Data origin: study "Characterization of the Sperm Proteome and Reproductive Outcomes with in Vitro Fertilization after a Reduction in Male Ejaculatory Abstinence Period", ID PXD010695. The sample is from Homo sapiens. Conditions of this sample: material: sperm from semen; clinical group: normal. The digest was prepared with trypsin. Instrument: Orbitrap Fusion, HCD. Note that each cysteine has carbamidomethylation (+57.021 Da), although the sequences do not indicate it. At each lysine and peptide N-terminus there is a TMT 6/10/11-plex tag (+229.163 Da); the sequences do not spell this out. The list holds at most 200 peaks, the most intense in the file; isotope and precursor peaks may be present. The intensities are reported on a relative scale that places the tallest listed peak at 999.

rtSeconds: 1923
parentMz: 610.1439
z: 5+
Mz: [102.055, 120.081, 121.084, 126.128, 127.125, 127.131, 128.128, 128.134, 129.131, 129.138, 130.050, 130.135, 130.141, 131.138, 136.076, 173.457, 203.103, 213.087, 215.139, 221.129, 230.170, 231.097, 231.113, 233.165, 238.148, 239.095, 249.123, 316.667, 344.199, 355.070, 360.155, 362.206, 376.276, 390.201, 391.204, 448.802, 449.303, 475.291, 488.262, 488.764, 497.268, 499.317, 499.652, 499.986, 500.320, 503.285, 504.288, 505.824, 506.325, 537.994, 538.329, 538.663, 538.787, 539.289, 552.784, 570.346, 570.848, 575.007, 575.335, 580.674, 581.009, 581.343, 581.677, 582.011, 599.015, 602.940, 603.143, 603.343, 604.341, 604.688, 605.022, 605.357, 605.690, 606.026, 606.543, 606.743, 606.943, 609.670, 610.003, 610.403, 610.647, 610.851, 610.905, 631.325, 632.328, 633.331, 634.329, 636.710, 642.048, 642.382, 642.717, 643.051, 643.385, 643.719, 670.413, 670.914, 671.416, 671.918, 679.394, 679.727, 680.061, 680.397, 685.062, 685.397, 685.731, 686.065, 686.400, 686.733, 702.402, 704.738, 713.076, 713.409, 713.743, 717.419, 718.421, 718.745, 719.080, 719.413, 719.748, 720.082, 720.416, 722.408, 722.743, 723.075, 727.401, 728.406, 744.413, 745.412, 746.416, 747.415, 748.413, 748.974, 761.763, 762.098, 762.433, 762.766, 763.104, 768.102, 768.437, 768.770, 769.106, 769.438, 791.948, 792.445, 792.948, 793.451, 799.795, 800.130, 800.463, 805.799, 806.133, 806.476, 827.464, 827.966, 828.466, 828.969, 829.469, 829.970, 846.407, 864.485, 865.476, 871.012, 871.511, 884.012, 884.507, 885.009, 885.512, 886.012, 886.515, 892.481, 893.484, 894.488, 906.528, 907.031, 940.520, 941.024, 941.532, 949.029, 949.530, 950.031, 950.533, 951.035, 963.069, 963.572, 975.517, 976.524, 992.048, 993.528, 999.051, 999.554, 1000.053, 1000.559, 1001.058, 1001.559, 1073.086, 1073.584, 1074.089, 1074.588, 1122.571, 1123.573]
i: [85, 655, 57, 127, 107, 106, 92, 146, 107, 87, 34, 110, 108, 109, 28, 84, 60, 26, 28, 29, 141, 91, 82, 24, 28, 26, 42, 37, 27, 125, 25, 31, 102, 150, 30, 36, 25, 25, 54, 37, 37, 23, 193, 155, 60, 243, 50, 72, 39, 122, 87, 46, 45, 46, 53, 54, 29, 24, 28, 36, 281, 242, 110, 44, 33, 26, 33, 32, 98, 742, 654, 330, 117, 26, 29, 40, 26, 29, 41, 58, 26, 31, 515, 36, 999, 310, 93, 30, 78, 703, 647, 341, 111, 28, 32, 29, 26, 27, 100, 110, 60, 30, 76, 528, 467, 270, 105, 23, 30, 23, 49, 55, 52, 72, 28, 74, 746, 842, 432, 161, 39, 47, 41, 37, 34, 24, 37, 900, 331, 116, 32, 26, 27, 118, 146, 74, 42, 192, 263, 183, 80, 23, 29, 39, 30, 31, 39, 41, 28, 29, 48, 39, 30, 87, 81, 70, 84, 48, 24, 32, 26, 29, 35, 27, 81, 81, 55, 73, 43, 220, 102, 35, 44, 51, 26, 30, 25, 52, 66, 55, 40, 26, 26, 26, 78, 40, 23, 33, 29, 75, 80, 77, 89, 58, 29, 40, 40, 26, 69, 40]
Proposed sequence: CLELFTELAEDKENYKK, almost certain
Molecular formula: C126[13C]16H228N26[15N]4O40S
Cleavages seen: 15 of 16
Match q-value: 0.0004
Protein match: Heat shock protein HSP 90-alpha (HSP90AA1, P07900)
Protein's organism: Homo sapiens
Measured neutral mass: 3045.683 Da
Order taken from the database: Y15-K16
Fragment annotation: y1 at 376.276 | y3^2 at 448.802 | y4^2 at 505.824 | y5^2 at 570.346 | y6^2 at 748.974 | y6^3 at 499.652 | y7^3 at 537.994 | y8^2 at 871.012 | y8^3 at 581.009 | y9^2 at 906.528 | y9^3 at 604.688 | y10^2 at 963.069 | y10^3 at 642.382 | y11^3 at 685.397 | y12^3 at 719.080 | y13^3 at 768.102 | y14^3 at 805.799 | b1 at 390.201 | b2 at 503.285 | b3 at 632.328 | b4 at 745.412 | b5 at 892.481 | b6 at 993.528 | b7 at 1122.571 | b4-H2O at 727.401 | b6-H2O at 975.517 | a1 at 362.206 | a2 at 475.291 | a4 at 717.419 | a5 at 864.485 | prec-H2O^5 at 606.543 | prec-NH3^5 at 606.743 | prec^4 at 762.433 | internal-TE-CO at 203.103 | internal-TE-H2O at 213.087 | internal-FT-CO at 221.129 | internal-TE at 231.097 | internal-FT-H2O at 231.113 | internal-FT at 249.123 | E immonium at 102.055 | F immonium at 120.081 | Y immonium at 136.076 | cleaved tag at 230.170 | reporter at 126.128 | reporter at 127.125 | reporter at 127.131 | reporter at 128.128 | reporter at 128.134 | reporter at 129.131 | reporter at 129.138 | reporter at 130.135 | reporter at 130.141 | reporter at 131.138 | F immonium isotope at 121.084 | b1 isotope at 391.204 | y3^2 isotope at 449.303 | y6^3 isotope at 499.986 | y6^3 2nd isotope at 500.320 | b2 isotope at 504.288 | y4^2 isotope at 506.325 | y7^3 isotope at 538.329 | y7^3 2nd isotope at 538.663 | y5^2 isotope at 570.848 | y8^3 isotope at 581.343 | y8^3 2nd isotope at 581.677 | y8^3 3rd isotope at 582.011 | y9^3 isotope at 605.022 | y9^3 2nd isotope at 605.357 | y9^3 3rd isotope at 605.690 | prec-NH3^5 isotope at 606.943 | b3 isotope at 633.331 | b3 2nd isotope at 634.329 | y10^3 isotope at 642.717 | y10^3 2nd isotope at 643.051 | y10^3 3rd isotope at 643.385 | y11^3 isotope at 685.731 | y11^3 2nd isotope at 686.065 | y11^3 3rd isotope at 686.400 | a4 isotope at 718.421 | y12^3 isotope at 719.413 | y12^3 2nd isotope at 719.748 | y12^3 3rd isotope at 720.082 | b4-H2O isotope at 728.406 | b4 isotope at 746.416 | b4 2nd isotope at 747.415 | b4 3rd isotope at 748.413 | y13^3 isotope at 768.437 | y13^3 2nd isotope at 768.770 | y13^3 3rd isotope at 769.106 | y14^3 isotope at 806.133 | y8^2 isotope at 871.511 | b5 isotope at 893.484 | b5 2nd isotope at 894.488 | y9^2 isotope at 907.031 | y10^2 isotope at 963.572 | b6-H2O isotope at 976.524 | b7 isotope at 1123.573